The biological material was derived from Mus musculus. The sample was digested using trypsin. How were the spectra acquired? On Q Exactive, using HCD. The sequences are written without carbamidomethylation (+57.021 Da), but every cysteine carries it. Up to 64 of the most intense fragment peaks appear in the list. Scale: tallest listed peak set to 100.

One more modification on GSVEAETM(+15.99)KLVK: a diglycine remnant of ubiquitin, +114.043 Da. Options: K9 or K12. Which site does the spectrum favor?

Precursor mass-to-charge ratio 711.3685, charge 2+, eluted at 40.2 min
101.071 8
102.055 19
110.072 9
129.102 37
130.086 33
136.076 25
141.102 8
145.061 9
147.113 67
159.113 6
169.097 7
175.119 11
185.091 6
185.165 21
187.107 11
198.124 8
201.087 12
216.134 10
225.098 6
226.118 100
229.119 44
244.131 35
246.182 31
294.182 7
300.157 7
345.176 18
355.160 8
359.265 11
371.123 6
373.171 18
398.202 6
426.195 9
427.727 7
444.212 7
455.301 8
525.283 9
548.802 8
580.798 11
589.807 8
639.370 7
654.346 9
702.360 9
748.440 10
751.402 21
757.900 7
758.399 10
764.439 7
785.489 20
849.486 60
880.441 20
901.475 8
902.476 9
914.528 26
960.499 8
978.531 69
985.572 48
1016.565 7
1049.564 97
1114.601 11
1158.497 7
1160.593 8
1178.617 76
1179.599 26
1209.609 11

The signal assigned to y1 at 147.113, y2 at 246.182 and y3 at 359.265 is compatible with K9 and not with K12. Site: K9. Peptide: GSVEAETM(+15.99)K(+114.04)LVK.

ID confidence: almost certain
Ion assignments: 102.055 = imm E; 129.102 = y1-H2O; 130.086 = y1-NH3; 145.061 = b2; 147.113 = y1; 159.113 = int SV-CO; 169.097 = int SV-H2O; 187.107 = int SV; 201.087 = int EA; 216.134 = a3; 226.118 = b3-H2O; 229.119 = int VE; 244.131 = b3; 246.182 = y2; 300.157 = int VEA; 345.176 = a4; 355.160 = b4-H2O; 359.265 = y3; 373.171 = b4; 426.195 = b5-H2O; 444.212 = b5; 455.301 = int K(+114.04)LV; 525.283 = y8 2+; 580.798 = y9-H2O 2+; 589.807 = y9 2+; 702.360 = precursor-H2O 2+; 748.440 = y5; 785.489 = y6-CH4SO; 849.486 = y6; 914.528 = y7-CH4SO; 978.531 = y7; 985.572 = y8-CH4SO; 1049.564 = y8; 1160.593 = y9-H2O; 1178.617 = y9